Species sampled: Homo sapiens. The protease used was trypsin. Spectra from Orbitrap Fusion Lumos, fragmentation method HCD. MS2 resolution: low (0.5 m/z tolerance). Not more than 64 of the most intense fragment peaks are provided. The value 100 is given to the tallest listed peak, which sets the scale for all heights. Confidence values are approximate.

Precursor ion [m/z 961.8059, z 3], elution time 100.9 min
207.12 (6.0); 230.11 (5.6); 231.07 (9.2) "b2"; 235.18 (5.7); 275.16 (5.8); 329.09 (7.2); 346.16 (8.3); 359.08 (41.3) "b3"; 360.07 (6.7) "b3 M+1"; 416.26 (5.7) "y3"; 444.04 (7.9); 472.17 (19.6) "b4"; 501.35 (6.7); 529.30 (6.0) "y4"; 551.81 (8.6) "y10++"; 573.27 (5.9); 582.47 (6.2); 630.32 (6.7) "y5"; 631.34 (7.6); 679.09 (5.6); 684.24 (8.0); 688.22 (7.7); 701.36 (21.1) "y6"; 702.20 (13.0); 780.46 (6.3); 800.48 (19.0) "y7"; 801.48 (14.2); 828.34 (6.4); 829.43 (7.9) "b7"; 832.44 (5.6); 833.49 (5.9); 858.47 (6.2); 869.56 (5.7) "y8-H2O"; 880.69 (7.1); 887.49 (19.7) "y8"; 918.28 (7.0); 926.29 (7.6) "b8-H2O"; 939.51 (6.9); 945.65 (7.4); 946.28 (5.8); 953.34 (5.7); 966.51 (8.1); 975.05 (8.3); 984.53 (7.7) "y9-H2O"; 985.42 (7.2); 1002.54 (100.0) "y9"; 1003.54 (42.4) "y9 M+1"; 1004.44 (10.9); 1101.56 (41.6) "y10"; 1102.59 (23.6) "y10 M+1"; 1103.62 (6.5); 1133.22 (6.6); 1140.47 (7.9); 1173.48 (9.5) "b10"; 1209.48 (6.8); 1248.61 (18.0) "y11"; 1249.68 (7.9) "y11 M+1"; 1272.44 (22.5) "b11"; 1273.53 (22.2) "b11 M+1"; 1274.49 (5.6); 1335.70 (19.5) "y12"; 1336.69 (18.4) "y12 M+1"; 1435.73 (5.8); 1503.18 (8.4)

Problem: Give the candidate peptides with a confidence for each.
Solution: DDQILDEDDNVYISFVDSVATLQIR
Estimated probability: 0.99

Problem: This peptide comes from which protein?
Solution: Titin (TTN, Q8WZ42), residues 6011 to 6035.

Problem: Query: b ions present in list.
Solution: b2, b3, b4, b7, b10 and b11.

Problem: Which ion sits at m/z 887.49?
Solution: The ion observed at m/z 887.49 is y8. It represents the last 8 residues (SVATLQIR), charge 1+.